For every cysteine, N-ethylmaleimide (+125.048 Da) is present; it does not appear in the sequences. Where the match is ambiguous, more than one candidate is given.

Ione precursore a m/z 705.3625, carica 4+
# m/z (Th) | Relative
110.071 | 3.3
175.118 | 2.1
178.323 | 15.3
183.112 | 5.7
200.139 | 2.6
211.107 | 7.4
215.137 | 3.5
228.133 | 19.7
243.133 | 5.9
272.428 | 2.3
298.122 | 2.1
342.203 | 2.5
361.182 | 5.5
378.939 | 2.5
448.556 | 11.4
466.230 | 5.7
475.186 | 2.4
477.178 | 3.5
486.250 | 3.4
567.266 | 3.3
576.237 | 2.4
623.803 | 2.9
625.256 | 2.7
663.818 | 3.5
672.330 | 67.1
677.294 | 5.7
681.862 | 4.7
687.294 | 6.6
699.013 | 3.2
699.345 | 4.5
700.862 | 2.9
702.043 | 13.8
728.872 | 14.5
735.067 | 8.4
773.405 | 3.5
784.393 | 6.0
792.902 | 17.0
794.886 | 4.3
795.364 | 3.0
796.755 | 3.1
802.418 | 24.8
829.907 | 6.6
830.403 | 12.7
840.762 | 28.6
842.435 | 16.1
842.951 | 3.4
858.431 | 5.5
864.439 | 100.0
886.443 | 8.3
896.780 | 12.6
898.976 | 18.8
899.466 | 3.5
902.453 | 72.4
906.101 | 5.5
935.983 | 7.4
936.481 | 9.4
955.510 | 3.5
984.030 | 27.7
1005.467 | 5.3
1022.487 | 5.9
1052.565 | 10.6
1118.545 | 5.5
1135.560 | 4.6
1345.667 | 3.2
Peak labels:
110.071 immonium H
175.118 y1
200.139 a2
211.107 b2-NH3
215.137 int. EI-CO
228.133 b2
243.133 int. EI
361.182 y3
448.556 y12+++
466.230 y8++
486.250 y13+++
567.266 y10++
623.803 y11++
663.818 y12-NH3++
672.330 y12++
681.862 b13++
700.862 parent-H2O++++
702.043 y19+++
728.872 y13++
735.067 y20+++
773.405 y21+++
784.393 y7-H2O
792.902 y14++
802.418 y7
840.762 y23+++
842.435 y15++
864.439 y24+++
898.976 y16++
902.453 y25+++
935.983 b18-NH3++
936.481 b18-NH3++ M+1
955.510 y17++
984.030 y18++
1005.467 b10-NH3
1022.487 b10
1052.565 y19++
1118.545 b11-NH3
1135.560 b11
1345.667 b13-NH3
Call: LNADSDVHGIIVQLPLSDEIGRDGER (prob. 99%)
Formula: C119H196N36O43
Calculated mass: 2817.4257 Da
Matched intensity: 81%
Bonds covered: 19 of 25
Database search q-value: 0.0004

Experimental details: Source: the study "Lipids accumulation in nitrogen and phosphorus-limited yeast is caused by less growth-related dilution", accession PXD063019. The study covers Yarrowia lipolytica and Rhodotorula toruloides. Conditions of this sample: strain: IFO0880; material: cells; method: label-free data-dependent acquisition, Orbitrap Fusion Lumos. Digested with trypsin. How were the ions fragmented? By HCD.